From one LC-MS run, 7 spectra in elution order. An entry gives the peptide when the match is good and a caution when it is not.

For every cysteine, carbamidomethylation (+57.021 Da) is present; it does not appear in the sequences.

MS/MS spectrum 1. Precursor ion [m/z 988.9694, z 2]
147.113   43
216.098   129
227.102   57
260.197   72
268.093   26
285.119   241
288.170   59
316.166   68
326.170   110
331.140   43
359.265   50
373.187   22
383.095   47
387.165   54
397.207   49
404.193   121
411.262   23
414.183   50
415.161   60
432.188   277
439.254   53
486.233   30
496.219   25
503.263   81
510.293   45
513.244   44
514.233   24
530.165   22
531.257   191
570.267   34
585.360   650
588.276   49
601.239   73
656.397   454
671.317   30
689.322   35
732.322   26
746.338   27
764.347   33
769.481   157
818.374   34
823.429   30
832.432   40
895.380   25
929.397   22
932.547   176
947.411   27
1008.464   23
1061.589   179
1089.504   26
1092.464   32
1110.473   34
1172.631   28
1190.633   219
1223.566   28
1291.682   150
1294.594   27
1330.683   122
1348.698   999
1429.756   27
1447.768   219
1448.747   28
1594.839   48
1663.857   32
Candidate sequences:
  TNS(+79.97)FVGTEEYIAPEVIK (near certain)
Molecular formula: C86H134N19O32P
Mass error: +3.2 ppm
Share of listed intensity explained: 81%
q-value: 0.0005
Neutral mass: 1975.924 Da
Matched peaks: y_12 1348.698, y_5 585.360, y_6 656.397, b_4-H3PO4 432.188, b_3-H3PO4 285.119, y_10 1190.633, y_13 1447.768, b_5-H3PO4 531.257, y_9 1061.589, y_8 932.547, y_7 769.481, y_11 1291.682, b_2 216.098, y_12-H2O 1330.683, internal-PEV 326.170, y_2 260.197, internal-PE 227.102, internal-PEVI 439.254, y_3 359.265, b_6-H3PO4 588.276, internal-APEV 397.207, y_14 1594.839, b_3 383.095, y_1 147.113, y_15-H3PO4 2+ 832.432, b_7-H3PO4 689.322, b_8-H3PO4 818.374, b_10-H3PO4 1110.473, y_15-H3PO4 1663.857, b_11-H3PO4 1223.566, y_13-H2O 1429.756, b_12-H3PO4 1294.594, b_9-H3PO4 947.411, b_4 530.165

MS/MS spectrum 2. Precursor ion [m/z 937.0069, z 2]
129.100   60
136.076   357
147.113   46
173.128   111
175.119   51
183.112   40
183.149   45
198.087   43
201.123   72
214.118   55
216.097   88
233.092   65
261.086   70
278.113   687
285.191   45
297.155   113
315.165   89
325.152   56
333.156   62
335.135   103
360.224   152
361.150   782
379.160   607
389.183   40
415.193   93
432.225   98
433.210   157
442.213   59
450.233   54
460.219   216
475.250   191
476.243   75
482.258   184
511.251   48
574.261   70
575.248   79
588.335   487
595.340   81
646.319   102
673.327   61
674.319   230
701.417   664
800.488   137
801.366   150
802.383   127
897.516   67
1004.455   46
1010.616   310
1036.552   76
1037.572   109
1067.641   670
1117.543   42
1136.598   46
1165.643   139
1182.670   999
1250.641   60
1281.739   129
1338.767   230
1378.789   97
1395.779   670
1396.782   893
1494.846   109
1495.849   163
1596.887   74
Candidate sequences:
  YNTVGGVN(+0.98)GPLVILDNVK (near certain)
Molecular formula: C84H137N21O27
Mass error: -0.0 ppm
Share of listed intensity explained: 80%
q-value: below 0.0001
Neutral mass: 1871.999 Da
Matched peaks: y_11 1182.670, y_14 13C 1396.782, b_3-H2O 361.150, b_2 278.113, y_10 1067.641, y_14 1395.779, y_6 701.417, b_3 379.160, y_5 588.335, imm. Y 136.076, y_9 1010.616, b_7-NH3 674.319, y_13 1338.767, b_4-H2O 460.219, y_4 475.250, y_15 13C 1495.849, y_3 360.224, y_11-NH3 1165.643, y_7 800.488, y_12 1281.739, internal-NTV-H2O 297.155, internal-TV-CO 173.128, y_15 1494.846, internal-NTV 315.165, internal-NT 216.097, b_6-NH3 575.248, internal-TV 201.123, b_2-NH3 261.086, b_6-H2O 574.261, b_7-H2O 673.327, internal-NV 214.118, y_1 147.113, internal-NT-H2O 198.087, internal-TV-H2O 183.112

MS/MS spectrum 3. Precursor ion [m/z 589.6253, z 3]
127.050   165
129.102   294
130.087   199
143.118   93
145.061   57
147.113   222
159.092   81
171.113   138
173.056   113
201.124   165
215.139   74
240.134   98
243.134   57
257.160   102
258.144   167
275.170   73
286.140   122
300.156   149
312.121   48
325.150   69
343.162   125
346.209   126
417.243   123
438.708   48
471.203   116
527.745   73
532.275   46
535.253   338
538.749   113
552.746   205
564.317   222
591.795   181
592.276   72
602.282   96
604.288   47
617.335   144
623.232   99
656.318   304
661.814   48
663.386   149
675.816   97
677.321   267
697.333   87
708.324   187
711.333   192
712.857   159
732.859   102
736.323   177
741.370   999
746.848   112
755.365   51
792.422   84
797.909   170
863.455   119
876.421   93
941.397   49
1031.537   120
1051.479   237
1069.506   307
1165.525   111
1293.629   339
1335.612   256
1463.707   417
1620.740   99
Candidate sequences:
  GDLGIEIPAAEVFAAQK plus a calcium ion in place of two protons (+37.947 Da), site not determined (very likely)
Neutral mass: 1765.854 Da
Matched peaks: y_14 2+ 741.370, y_14-H2O 1463.707, y_12-H2O 1293.629, y_12 2+ 656.318, y_1-H2O 129.102, y_5 564.317, y_1 147.113, y_1-NH3 130.087, a_7 708.324, b_7 736.323, y_15 2+ 797.909, a_3 258.144, y_13 2+ 712.857, y_6 663.386, internal-AEV 300.156, internal-LG 171.113, y_3 346.209, b_4 343.162, y_4 417.243, b_3 286.140, y_10 1031.537, y_8 863.455, b_2 173.056, y_2-H2O 257.160, y_14-NH3 2+ 732.859, b_16 1620.740, b_6 623.232, internal-PAA 240.134, internal-LG-CO 143.118, y_7 792.422, y_2 275.170, b_4-H2O 325.150, a_2 145.061, y_15 3+ 532.275

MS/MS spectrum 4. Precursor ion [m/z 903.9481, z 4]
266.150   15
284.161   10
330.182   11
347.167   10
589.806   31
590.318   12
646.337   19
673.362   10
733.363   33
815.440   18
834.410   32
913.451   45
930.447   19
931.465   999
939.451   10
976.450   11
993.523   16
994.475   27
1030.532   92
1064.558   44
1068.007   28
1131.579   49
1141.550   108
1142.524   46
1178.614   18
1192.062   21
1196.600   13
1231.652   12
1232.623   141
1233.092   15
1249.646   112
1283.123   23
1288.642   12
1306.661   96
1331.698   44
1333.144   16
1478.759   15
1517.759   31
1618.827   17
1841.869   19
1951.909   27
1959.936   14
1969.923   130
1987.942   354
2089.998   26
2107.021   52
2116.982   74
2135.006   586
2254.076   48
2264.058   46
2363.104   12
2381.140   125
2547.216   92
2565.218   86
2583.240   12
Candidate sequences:
  HTRPGLLSMANAGPNTN(-17.03)GSQFFVTTVPTSWLDGR (likely)
  HTRPGLLSMANAGPN(-17.03)TNGSQFFVTTVPTSWLDGR (long shot)
Neutral mass: 3611.763 Da
Matched peaks (first sequence): y_8 931.465, b_21 2135.006, b_20 1987.942, y_11 1232.623, b_20-H2O 1969.923, b_23 2381.140, b_12 1249.646, b_22 2+ 1141.550, b_13 1306.661, y_9 1030.532, b_25-H2O 2565.218, b_21-H2O 2116.982, a_21 2107.021, y_10 1131.579, b_22-H2O 2264.058, y_8-H2O 913.451, b_10 1064.558, y_12 1331.698, y_6 733.363, y_7 834.410, b_15 1517.759, b_11 2+ 589.806, b_21 2+ 1068.007, b_20 2+ 994.475, b_25-H2O 2+ 1283.123, b_19 2+ 930.447, y_5 646.337, b_19-H2O 1841.869, b_11 1178.614, b_16 1618.827, b_9 993.523, b_26-NH3 2+ 1333.144, b_24-NH3 2+ 1233.092, y_13 1478.759, a_20 1959.936, b_13-H2O 1288.642, b_23-H2O 2363.104, b_12-H2O 1231.652, b_25 2583.240, y_3 347.167

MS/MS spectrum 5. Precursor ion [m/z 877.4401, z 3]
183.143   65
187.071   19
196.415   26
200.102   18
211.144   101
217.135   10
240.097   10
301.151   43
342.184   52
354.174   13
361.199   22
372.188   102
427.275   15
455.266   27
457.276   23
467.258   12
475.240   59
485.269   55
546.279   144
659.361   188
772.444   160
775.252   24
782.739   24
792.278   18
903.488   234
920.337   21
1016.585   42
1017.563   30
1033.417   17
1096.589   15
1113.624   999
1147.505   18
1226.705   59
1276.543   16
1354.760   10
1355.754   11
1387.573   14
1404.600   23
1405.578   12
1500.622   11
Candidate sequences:
  TAQAINDFNN(+0.98)GEQLPLMILANWR (likely)
  TAQAINDFN(+0.98)NGEQLPLMILANWR (long shot)
  TAQAIN(+0.98)DFNNGEQLPLMILANWR (long shot)
Neutral mass: 2629.298 Da
Matched peaks (first sequence): y_9 1113.624, y_7 903.488, y_5 659.361, y_6 772.444, y_4 546.279, b_4 372.188, internal-LP 211.144, y_3 475.240, y_10 1226.705, b_5 485.269, internal-PLM 342.184, b_3 301.151, internal-LPLM 455.266, b_13 1404.600, a_5 457.276, y_2 361.199, internal-GE 187.071, internal-AQ 200.102, b_11 1147.505, b_12 1276.543, y_9-NH3 1096.589, b_13-NH3 1387.573, b_4-H2O 354.174, b_5-H2O 467.258, y_11 13C 1355.754, y_11 1354.760

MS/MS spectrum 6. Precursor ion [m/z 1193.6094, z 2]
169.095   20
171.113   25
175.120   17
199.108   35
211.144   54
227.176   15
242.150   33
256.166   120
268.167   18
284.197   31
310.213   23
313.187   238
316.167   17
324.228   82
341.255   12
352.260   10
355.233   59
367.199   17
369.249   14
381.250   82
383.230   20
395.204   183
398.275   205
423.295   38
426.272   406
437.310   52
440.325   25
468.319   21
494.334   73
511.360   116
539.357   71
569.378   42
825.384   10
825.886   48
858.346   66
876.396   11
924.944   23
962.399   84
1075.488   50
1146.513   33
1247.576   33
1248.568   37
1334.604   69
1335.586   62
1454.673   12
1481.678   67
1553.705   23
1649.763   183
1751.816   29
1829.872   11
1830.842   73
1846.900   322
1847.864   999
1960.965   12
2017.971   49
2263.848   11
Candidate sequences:
  AALLGIPTPAFSTALSW(+31.99)FDGYR (very likely)
Molecular formula: C112H164N26O32
Mass error: +1.6 ppm
Share of listed intensity explained: 72%
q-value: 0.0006
Neutral mass: 2385.204 Da
Matched peaks: y_16 1847.864, b_5 426.272, a_5 398.275, y_3 395.204, y_14 1649.763, b_3 256.166, a_6 511.360, y_7 962.399, internal-LGIP 381.250, y_16-NH3 1830.842, b_6 539.357, y_11 1334.604, y_12 1481.678, y_6-NH3 858.346, internal-ALLG 355.233, internal-IP 211.144, y_8 1075.488, y_18 2017.971, internal-PT 199.108, y_10 1247.576, y_9 1146.513, internal-LLG 284.197, internal-LG 171.113, internal-GIP 268.167, y_1 175.120, internal-PAF 316.167, internal-PTPA 367.199, internal-LL 227.176, b_4 369.249, a_4 341.255, y_17 1960.965, y_16-H2O 1829.872, y_14 2+ 825.384

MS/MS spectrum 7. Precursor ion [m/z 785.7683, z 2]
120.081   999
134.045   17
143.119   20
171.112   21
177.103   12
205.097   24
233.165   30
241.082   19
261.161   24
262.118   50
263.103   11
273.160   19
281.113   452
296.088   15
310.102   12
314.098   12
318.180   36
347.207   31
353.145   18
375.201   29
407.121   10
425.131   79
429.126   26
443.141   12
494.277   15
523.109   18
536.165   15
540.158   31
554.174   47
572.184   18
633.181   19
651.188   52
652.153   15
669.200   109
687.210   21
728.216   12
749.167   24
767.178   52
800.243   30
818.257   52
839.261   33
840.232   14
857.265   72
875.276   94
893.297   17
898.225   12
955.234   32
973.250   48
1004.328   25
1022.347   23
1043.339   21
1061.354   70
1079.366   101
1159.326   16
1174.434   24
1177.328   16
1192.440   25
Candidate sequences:
  EES(+79.97)DEDMGFGLFD (very likely)
Molecular formula: C63H88N13O30PS
Mass error: +0.1 ppm
Share of listed intensity explained: 73%
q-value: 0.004
Neutral mass: 1569.522 Da
Matched peaks: imm. F 120.081, y_2 281.113, b_10-H3PO4 1079.366, b_8-H3PO4 875.276, b_7-H3PO4 818.257, b_6-H2O 767.178, internal-GFG 262.118, b_8 973.250, internal-FGL 318.180, b_8-H2O 955.234, internal-LF-CO 233.165, internal-GFGL 375.201, b_11-H3PO4 1192.440, internal-GF 205.097, internal-LF 261.161, b_9-H3PO4 1022.347, internal-GL 171.112, b_6-H3PO4 687.210, internal-GL-CO 143.119, b_2-H2O 241.082, b_5-H3PO4 572.184, b_4-H2O 523.109, y_1 134.045, b_10 1177.328, b_10-H2O 1159.326, b_5-H2O 652.153, internal-GF-CO 177.103, b_4-H3PO4 443.141, b_7-H2O 898.225, y_2-H2O 263.103

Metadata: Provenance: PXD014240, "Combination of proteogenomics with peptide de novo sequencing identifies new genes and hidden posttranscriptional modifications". Species sampled: Sordaria macrospora. The sample: strain: R19027 (wild type); genotype: wild type; genome: PRJNA391581; material: mycelium; time: 7 days; medium: BMM liquid medium; method: trypsin digestion, pH 8. Protease used: trypsin.